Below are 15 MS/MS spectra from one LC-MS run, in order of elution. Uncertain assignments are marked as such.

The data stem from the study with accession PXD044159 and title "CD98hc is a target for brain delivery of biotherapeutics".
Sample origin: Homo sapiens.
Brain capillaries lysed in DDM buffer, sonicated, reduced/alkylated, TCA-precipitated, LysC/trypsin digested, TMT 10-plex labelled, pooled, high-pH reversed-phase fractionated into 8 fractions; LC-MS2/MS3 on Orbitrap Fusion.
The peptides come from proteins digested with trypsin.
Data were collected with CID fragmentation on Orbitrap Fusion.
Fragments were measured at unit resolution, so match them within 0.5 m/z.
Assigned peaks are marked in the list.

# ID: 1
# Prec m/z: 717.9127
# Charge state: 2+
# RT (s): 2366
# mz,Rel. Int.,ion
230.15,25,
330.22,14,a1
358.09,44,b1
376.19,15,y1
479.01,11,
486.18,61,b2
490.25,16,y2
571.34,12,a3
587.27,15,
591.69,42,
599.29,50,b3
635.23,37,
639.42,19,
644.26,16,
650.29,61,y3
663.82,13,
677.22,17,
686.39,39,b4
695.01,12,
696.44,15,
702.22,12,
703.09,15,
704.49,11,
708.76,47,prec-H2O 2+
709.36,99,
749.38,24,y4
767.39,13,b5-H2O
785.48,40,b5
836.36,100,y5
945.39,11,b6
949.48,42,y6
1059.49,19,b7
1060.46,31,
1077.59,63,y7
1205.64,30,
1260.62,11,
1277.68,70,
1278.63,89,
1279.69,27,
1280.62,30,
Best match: (tmt)-QQLSVC(cam)NK(tmt) [very strong, 99%]
PTMs: a TMT 6/10/11-plex tag on the N-terminus, carbamidomethylation on C6 and a TMT 6/10/11-plex tag on K8 | Taxon: Homo sapiens

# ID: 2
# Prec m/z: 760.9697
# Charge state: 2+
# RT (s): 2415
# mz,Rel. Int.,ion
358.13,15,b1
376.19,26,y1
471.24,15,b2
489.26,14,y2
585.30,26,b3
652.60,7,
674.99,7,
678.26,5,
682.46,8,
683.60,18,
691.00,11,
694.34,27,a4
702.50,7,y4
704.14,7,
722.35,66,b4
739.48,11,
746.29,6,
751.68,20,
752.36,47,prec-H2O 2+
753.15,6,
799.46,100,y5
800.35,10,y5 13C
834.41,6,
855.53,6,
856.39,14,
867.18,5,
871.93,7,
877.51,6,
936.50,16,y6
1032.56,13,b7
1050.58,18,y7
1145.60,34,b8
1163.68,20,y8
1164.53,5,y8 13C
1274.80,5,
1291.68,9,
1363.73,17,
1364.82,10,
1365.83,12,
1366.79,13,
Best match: (tmt)-QLNHPNVIK(tmt) [very strong, 99%]
PTMs: a TMT 6/10/11-plex tag on the N-terminus and a TMT 6/10/11-plex tag on K9 | Taxon: Homo sapiens

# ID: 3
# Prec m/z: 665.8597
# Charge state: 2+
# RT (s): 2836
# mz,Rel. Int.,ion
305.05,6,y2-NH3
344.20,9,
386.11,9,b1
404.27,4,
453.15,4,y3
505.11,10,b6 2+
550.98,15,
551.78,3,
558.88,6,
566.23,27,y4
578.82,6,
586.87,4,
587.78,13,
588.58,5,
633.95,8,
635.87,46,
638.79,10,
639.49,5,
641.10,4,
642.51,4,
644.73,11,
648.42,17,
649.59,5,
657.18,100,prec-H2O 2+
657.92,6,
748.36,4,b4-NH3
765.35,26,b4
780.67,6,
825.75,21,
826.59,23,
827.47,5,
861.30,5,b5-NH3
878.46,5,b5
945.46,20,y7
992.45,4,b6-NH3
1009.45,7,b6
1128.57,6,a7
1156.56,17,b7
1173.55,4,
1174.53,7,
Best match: (tmt)-RSYEIMFR [very strong, 99%]
PTMs: a TMT 6/10/11-plex tag on the N-terminus | Taxon: Homo sapiens

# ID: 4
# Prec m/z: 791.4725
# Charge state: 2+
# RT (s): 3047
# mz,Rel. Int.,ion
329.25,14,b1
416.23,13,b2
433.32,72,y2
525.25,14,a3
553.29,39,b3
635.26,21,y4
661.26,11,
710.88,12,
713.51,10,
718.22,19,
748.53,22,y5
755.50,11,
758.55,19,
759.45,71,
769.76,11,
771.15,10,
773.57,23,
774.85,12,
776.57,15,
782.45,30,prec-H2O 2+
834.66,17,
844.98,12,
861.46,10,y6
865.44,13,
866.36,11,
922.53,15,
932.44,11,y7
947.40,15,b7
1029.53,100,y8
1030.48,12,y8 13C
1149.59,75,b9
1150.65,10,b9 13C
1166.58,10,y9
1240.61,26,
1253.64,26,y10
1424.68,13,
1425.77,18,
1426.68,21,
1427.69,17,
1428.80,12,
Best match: (tmt)-VSHPALLSDGK(tmt) [very strong, 99%]
PTMs: a TMT 6/10/11-plex tag on the N-terminus and a TMT 6/10/11-plex tag on K11 | Taxon: Homo sapiens

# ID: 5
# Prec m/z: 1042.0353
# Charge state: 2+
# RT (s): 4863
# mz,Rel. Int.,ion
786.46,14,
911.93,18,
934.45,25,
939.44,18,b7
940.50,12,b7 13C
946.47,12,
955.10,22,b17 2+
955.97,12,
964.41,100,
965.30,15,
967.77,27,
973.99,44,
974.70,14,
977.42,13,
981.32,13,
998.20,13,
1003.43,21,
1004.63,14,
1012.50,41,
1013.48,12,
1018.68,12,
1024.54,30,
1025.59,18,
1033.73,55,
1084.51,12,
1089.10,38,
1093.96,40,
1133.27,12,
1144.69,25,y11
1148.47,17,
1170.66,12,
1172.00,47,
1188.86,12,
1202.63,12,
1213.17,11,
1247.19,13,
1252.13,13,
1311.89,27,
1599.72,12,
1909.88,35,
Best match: (tmt)-SYVSSGEMMVGGLAPGRR [weak, 60%]

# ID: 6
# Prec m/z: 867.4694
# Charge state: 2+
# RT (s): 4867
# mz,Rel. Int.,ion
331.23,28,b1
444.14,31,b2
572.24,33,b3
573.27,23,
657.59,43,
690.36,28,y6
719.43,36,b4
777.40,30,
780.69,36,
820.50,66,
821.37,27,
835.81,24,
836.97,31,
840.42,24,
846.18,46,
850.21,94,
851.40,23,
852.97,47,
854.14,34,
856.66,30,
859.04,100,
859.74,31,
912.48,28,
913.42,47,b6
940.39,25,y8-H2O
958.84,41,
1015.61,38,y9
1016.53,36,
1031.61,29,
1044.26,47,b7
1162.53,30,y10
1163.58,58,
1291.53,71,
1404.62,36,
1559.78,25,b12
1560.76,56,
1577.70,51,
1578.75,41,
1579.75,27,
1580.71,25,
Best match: (tmt)-TLQFGHMSVTVER [strong, 90%]
PTMs: a TMT 6/10/11-plex tag on the N-terminus | Taxon: Homo sapiens

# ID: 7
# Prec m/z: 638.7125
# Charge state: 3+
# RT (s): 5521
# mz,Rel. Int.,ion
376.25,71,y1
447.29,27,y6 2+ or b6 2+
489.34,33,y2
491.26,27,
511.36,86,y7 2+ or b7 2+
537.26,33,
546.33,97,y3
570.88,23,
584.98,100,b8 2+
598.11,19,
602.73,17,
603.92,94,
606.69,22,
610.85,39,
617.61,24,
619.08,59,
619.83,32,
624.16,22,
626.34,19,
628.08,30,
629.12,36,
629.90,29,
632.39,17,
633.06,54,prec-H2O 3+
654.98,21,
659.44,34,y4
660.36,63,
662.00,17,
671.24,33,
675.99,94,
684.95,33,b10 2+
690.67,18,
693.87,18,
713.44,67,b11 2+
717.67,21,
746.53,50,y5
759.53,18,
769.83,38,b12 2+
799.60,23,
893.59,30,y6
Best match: (tmt)-IVAEHNQFSLGIK(tmt) [very strong, 99%]
PTMs: a TMT 6/10/11-plex tag on the N-terminus and a TMT 6/10/11-plex tag on K13 | Taxon: Homo sapiens

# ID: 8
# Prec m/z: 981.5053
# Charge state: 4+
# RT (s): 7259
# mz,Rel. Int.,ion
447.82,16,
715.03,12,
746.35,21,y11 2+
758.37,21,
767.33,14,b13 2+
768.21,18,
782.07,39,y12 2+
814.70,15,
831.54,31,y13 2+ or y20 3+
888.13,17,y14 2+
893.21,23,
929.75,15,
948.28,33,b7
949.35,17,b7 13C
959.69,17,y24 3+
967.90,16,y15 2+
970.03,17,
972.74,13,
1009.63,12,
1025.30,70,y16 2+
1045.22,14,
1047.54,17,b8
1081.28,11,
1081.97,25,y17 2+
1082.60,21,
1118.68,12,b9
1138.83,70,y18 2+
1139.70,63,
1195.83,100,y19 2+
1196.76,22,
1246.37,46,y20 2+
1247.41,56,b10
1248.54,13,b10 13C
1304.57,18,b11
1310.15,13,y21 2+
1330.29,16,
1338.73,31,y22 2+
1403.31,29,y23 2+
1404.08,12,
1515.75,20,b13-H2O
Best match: (tmt)-IESSSSQVAEGQTLDLNC(cam)LVAGQAHAQVTWHK(tmt) [strong, 90%]
PTMs: a TMT 6/10/11-plex tag on the N-terminus, carbamidomethylation on C18 and a TMT 6/10/11-plex tag on K32 | Taxon: Homo sapiens

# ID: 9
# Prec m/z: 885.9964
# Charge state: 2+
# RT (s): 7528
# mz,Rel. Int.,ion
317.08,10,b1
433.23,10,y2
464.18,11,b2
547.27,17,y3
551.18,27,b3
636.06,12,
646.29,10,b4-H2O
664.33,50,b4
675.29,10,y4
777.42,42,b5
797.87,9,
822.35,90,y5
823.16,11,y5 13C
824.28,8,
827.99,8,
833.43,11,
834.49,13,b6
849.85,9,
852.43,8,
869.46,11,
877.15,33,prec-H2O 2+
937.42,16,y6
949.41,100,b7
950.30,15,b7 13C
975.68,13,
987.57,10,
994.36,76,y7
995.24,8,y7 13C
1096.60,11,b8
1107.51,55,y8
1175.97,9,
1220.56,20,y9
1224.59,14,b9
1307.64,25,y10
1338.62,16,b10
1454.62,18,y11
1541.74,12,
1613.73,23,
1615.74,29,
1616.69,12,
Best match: (tmt)-SFSIIGDFQNGK(tmt) [very strong, 99%]
PTMs: a TMT 6/10/11-plex tag on the N-terminus and a TMT 6/10/11-plex tag on K12 | Taxon: Homo sapiens

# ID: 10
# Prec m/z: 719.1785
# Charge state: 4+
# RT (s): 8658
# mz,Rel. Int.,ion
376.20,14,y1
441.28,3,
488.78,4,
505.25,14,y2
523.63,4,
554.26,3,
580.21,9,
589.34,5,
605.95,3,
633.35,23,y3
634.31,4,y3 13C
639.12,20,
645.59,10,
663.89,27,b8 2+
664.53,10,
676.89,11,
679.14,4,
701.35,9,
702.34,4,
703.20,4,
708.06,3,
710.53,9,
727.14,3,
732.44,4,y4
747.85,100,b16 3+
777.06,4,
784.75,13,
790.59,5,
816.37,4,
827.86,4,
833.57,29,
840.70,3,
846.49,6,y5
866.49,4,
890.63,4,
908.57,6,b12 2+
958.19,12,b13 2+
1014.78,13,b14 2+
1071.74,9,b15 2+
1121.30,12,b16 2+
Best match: (tmt)-AIELEAIK(tmt)PTYQVLNVQEK(tmt) [strong, 90%]
PTMs: a TMT 6/10/11-plex tag on the N-terminus, a TMT 6/10/11-plex tag on K8 and a TMT 6/10/11-plex tag on K19 | Taxon: Homo sapiens

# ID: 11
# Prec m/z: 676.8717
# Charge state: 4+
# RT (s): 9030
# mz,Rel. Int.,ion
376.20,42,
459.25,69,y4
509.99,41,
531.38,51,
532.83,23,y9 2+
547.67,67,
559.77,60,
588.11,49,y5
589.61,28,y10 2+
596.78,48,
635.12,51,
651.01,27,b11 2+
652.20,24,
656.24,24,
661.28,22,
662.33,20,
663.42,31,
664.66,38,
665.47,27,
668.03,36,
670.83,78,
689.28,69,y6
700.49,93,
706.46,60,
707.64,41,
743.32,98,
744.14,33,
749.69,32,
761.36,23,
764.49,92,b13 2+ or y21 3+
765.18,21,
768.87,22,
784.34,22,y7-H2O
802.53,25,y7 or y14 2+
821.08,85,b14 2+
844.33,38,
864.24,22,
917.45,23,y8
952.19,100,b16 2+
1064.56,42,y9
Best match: (tmt)-AITPPHPASQANIIFDITEGNLR [strong, 90%]
PTMs: a TMT 6/10/11-plex tag on the N-terminus | Taxon: Homo sapiens

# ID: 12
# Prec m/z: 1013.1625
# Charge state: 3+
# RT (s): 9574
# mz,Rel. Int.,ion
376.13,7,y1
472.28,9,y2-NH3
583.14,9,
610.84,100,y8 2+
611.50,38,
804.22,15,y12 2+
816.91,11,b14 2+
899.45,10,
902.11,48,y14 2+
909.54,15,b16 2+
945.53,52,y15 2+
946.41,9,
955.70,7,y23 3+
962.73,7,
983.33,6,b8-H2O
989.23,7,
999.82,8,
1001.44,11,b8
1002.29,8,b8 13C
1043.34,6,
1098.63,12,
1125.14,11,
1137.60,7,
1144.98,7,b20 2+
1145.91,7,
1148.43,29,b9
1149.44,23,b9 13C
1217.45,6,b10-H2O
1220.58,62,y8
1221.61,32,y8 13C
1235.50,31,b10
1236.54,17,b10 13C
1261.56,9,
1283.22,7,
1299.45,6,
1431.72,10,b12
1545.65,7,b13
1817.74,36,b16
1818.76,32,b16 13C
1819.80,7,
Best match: (ac)-MNHTVQTFFSPVNSGQPPNYEMLK(tmt) [strong, 90%]
PTMs: acetylation on the N-terminus and a TMT 6/10/11-plex tag on K24

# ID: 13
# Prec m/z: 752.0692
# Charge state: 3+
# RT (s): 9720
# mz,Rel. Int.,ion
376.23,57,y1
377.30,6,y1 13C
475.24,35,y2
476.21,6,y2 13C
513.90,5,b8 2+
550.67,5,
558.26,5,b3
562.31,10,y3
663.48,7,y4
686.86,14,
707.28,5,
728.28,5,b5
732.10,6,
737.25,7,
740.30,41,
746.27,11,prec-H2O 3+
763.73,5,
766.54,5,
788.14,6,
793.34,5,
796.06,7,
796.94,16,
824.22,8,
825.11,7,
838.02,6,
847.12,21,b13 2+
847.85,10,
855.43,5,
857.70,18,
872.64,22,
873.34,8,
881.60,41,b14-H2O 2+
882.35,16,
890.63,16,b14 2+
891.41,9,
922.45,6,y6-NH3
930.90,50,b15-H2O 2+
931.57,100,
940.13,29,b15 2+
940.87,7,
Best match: (tmt)-AWALGQGLEC(cam)FETSVK(tmt) [strong, 90%]
PTMs: a TMT 6/10/11-plex tag on the N-terminus, carbamidomethylation on C10 and a TMT 6/10/11-plex tag on K16 | Taxon: Homo sapiens

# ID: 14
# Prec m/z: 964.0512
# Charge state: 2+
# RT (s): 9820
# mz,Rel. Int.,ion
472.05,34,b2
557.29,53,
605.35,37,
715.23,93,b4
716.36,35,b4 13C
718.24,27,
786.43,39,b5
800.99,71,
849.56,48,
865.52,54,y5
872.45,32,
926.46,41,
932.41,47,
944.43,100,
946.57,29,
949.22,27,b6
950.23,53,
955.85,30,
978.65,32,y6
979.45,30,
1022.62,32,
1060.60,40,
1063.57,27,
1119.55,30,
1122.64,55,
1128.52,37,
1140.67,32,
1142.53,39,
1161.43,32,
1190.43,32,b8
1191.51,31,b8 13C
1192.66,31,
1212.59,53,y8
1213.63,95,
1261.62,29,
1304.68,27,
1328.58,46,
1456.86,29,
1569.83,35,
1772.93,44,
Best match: (tmt)-EIQDAYLQLFTK(tmt) [very strong, 99%]
PTMs: a TMT 6/10/11-plex tag on the N-terminus and a TMT 6/10/11-plex tag on K12 | Taxon: Homo sapiens

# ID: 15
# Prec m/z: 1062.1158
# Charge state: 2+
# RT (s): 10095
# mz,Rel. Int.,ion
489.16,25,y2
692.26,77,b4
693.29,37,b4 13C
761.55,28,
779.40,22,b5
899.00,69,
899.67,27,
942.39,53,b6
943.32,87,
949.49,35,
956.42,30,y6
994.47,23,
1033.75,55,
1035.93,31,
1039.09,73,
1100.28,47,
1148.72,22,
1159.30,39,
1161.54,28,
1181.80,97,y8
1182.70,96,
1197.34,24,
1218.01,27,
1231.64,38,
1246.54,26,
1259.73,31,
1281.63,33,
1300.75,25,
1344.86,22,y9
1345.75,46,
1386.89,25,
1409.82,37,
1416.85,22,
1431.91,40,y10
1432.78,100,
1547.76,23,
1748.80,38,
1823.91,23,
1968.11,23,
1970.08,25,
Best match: (tmt)-AFEDSYPQLQLIIK(tmt) [strong, 90%]
PTMs: a TMT 6/10/11-plex tag on the N-terminus and a TMT 6/10/11-plex tag on K14 | Taxon: Homo sapiens